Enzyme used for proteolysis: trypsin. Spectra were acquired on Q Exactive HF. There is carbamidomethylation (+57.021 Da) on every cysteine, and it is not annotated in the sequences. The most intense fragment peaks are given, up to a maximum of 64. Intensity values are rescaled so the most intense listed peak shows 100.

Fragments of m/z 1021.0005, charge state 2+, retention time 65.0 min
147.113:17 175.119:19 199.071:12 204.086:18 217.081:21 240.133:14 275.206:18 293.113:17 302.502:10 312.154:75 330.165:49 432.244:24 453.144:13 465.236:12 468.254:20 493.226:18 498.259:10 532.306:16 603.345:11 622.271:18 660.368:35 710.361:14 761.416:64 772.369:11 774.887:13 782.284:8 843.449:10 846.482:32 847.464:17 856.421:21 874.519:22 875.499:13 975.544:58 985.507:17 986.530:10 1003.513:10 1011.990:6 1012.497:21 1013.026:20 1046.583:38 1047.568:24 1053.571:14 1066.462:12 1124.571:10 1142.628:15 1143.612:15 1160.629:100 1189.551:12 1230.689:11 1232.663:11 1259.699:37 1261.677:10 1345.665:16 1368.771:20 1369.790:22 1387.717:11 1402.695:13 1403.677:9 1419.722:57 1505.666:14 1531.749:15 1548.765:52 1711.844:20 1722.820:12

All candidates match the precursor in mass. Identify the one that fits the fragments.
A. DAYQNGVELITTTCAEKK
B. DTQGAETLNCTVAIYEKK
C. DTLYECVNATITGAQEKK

C, DTLYECVNATITGAQEKK. b and y ions matched in the spectrum: 2 for A, 3 for B and 21 for C.

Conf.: very high, 99%
Annotation: 147.113 is y1 | 199.071 is b2-18 | 217.081 is b2 | 275.206 is y2 | 293.113 is internal YE | 312.154 is b3-18 | 330.165 is b3 | 453.144 is internal YEC | 465.236 is a4 | 493.226 is b4 | 532.306 is y4 | 603.345 is y5 | 622.271 is b5 | 660.368 is y6 | 710.361 is y13^2 | 761.416 is y7 | 774.887 is y14^2 | 856.421 is y15^2 | 975.544 is y9 | 1011.990 is precursor-18^2 | 1012.497 is precursor-17^2 | 1046.583 is y10 | 1066.462 is b9 | 1142.628 is y11-18 | 1143.612 is y11-17 | 1160.629 is y11 | 1259.699 is y12 | 1402.695 is y13-17 | 1419.722 is y13 | 1531.749 is y14-17 | 1548.765 is y14 | 1711.844 is y15